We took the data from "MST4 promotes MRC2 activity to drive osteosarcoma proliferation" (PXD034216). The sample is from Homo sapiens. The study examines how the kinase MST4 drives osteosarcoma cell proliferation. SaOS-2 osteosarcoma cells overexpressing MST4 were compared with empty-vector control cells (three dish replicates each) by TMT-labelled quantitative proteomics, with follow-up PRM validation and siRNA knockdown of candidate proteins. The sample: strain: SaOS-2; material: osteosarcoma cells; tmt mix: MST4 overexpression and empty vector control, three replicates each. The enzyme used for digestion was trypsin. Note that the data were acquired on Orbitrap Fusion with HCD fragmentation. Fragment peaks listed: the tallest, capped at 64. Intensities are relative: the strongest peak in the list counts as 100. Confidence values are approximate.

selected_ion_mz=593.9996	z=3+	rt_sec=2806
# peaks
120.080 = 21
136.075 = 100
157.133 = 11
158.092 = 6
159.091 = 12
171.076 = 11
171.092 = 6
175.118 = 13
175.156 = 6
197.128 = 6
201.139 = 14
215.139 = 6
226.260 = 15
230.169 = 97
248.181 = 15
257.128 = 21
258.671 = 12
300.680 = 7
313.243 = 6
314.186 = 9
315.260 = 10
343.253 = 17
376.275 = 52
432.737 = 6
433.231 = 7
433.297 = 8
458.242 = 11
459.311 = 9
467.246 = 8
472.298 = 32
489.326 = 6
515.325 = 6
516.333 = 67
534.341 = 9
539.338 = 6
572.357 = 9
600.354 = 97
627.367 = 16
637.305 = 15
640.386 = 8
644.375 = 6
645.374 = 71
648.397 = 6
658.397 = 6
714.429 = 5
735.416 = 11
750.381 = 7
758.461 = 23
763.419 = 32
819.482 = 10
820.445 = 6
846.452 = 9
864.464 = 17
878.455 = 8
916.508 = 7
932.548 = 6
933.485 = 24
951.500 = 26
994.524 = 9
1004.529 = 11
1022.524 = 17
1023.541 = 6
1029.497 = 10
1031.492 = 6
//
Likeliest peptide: [+229.1629]-LEQYTSAIEGT[-18.0106]K[+229.1629] (high, 90%)
Modifications: a TMT 6/10/11-plex tag on the N-terminus, dehydration on T11 and a TMT 6/10/11-plex tag on K12
Molecular formula: C74[13C]8H132N16[15N]2O25
Precursor mass error: -2.8 ppm
Matched intensity: 67%
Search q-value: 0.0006
Source protein: Caldesmon (CALD1, Q05682)
Residues: 679-690
Order not shown by the fragments: none
Annotation: 136.075 is imm. Y, 230.169 is whole tag, 258.671 is y3(2+), 314.186 is y4-18(2+), 315.260 is a1, 343.253 is b1, 376.275 is y1, 459.311 is y2, 472.298 is b2, 516.333 is y3, 572.357 is a3, 600.354 is b3, 627.367 is y4-18, 645.374 is y4, 758.461 is y5, 763.419 is b4, 846.452 is b5-18, 864.464 is b5, 933.485 is b6-18, 951.500 is b6, 1004.529 is b7-18, 1022.524 is b7